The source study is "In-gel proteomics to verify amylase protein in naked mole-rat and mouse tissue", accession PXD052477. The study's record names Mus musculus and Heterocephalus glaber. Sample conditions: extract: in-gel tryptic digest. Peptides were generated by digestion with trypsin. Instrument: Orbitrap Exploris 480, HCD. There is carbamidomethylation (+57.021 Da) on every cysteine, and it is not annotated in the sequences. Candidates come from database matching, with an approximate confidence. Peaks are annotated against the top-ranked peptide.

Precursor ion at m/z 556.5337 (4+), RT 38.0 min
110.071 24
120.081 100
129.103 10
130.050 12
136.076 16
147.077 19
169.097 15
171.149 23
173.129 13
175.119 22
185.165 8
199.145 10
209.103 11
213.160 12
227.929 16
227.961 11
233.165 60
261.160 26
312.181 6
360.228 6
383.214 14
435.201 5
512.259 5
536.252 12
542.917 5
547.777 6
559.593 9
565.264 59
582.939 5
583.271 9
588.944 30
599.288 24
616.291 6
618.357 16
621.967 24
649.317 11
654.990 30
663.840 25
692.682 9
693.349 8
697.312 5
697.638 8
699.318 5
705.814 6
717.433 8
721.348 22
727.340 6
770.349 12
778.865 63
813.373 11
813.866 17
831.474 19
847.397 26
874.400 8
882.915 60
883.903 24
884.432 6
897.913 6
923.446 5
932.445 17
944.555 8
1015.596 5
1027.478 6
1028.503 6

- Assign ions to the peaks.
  [(175.119, "y(1) +R"), (312.181, "y(2) +H"), (383.214, "y(3) +A"), (512.259, "y(4) +E"), (599.288, "y(5) +S"), (727.340, "y(6) +Q"), (663.840, "y(11) 2+"), (721.348, "y(12) 2+ +D"), (778.865, "y(13) 2+ +D"), (847.397, "y(14) 2+ +H"), (565.264, "y(14) 3+"), (882.915, "y(15) 2+ +A"), (588.944, "y(15) 3+"), (932.445, "y(16) 2+ +V"), (621.967, "y(16) 3+"), (654.990, "y(17) 3+ +V"), (692.682, "y(18) 3+ +L"), (261.160, "b(2) +FL"), (360.228, "b(3) +V"), (770.349, "y(13)-NH3 2+"), (874.400, "y(15)-NH3 2+"), (923.446, "y(16)-H2O 2+"), (233.165, "a(2)"), (171.149, "int VV-CO"), (185.165, "int LV-CO"), (199.145, "int VV"), (209.103, "int AH"), (213.160, "int LV"), (110.071, "imm(H)"), (120.081, "imm(F)")]

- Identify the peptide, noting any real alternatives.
  1. FLVVAHDDGRWSLQSEAHR [confident]

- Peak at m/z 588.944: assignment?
  m/z 588.944: y(15) 3+, the last 15 residues (AHDDGRWSLQSEAHR), charge 3+.

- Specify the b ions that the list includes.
  b2 and b3.